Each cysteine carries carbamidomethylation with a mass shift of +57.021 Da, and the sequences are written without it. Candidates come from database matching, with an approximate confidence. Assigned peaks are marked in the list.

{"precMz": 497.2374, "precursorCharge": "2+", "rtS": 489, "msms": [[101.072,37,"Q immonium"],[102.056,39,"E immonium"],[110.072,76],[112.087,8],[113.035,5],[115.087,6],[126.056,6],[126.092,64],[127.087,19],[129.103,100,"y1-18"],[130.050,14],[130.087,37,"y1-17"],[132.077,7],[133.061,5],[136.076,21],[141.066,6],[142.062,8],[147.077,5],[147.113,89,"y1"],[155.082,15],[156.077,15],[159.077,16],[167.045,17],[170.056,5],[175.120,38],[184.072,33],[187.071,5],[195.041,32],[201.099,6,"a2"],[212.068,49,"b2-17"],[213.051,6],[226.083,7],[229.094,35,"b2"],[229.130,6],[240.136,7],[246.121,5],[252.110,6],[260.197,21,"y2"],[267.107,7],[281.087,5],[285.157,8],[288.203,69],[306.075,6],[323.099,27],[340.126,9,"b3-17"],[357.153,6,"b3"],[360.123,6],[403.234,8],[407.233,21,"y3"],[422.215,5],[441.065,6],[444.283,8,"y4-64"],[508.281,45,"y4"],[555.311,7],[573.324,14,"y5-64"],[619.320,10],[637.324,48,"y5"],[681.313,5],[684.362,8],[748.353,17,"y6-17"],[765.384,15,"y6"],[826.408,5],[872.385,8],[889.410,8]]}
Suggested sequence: NNQETM[+15.9949]IK [very strong, 99%]
Formula: C39H68N12O16S; Calculated monoisotopic mass: 992.4597 Da; Precursor error: +0.6 ppm; Intensity explained: 47%; Source protein: Telomere-associated protein RIF1 (RIF1, Q5UIP0)

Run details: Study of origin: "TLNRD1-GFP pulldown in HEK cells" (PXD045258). Species of origin: Homo sapiens. Sample details: strain: HEK293T; material: cell lysate; genotype: transient expression of GFP; treatment: GFP bait (control); medium: DMEM with 10% fetal bovine serum; extract: GFP-Trap pulldown. The protease used was trypsin. Fragmentation was carried out by HCD, with Orbitrap Fusion Lumos as the instrument.